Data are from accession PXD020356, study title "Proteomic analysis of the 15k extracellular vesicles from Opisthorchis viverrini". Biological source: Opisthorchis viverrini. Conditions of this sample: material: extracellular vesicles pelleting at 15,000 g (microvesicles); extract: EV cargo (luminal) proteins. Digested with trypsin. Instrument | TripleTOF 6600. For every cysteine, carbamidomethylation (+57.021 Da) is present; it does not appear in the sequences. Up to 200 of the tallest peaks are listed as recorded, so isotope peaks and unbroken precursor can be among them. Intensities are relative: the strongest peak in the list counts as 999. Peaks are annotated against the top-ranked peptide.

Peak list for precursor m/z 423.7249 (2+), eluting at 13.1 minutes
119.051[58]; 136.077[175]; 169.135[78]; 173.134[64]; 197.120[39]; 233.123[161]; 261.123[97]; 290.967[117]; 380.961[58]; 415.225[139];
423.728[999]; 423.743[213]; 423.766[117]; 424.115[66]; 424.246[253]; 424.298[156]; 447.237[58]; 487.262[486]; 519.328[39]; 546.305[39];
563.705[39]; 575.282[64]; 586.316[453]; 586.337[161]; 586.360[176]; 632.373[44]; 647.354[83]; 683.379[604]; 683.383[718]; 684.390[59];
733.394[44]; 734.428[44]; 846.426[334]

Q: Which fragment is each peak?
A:
y4	487.262
y6 +PV	683.383
b2 +YP	261.123
b5 +VSQ	575.282
precursor++	423.728
immonium Y	136.077
y6 M+1	684.390

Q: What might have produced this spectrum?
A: YPVSQPR, probability 95%

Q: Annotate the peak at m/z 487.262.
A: Peak at m/z 487.262, assigned y4: the last 4 residues (SQPR), charge 1+.